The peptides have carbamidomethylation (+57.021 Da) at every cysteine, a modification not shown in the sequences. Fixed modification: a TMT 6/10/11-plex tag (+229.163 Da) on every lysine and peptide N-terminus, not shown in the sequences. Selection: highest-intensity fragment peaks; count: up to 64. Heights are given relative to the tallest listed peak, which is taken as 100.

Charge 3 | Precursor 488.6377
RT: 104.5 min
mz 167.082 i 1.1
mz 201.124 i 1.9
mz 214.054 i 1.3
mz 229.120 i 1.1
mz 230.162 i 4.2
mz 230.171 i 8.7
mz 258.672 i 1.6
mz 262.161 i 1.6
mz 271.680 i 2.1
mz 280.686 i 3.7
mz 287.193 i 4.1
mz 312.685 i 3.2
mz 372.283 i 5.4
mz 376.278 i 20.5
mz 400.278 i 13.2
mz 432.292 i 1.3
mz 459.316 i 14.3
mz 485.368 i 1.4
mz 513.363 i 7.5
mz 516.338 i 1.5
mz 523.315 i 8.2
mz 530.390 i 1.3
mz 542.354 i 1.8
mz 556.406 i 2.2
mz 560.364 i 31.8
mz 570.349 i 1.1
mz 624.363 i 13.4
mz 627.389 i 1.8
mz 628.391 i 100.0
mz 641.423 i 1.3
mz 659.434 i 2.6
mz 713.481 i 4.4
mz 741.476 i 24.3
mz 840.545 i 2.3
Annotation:
376.28 → y_1
523.32 → y_2
262.16 → y_2²⁺
624.36 → y_3
312.69 → y_3²⁺
287.19 → b_1
400.28 → b_2
513.36 → b_3
628.39 → b_4
741.48 → b_5
840.55 → b_6
459.32 → y_2-CH4SO
230.16 → y_2-CH4SO²⁺
560.36 → y_3-CH4SO
280.69 → y_3-CH4SO²⁺
659.43 → y_4-CH4SO
372.28 → a_2
485.37 → a_3
713.48 → a_5
201.12 → int VT
229.12 → int ID
230.17 → whole tag
Sequence: GIIDLVTM[+15.9949]K
Posterior probability: 0.99
Elemental formula: C60[13C]8H120N12[15N]2O18S | Mass error: +5.3 ppm | Matched intensity: 94% | Bond coverage: 8 of 8 | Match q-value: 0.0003 | From protein: Elongation factor G (fusA, B8G1W3) | Location: 174-182 | Protein's organism: Desulfitobacterium hafniense | Measured neutral mass: 1462.891 Da | Order not fixed by the main ion series: none

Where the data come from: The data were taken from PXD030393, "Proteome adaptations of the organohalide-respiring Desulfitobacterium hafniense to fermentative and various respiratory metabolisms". The biological material was derived from Desulfitobacterium hafniense DCB-2. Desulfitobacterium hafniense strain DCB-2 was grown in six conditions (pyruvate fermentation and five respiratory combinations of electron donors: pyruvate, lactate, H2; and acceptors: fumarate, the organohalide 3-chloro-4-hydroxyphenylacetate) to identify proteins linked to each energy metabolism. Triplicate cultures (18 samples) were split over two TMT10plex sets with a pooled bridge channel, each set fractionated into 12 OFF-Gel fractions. The sample: strain: DCB-2; material: cells; extract: OFF-Gel peptide fraction; fraction: 05. Protease for the digest: trypsin. Fragment spectra were generated by HCD and measured on Orbitrap Fusion Lumos.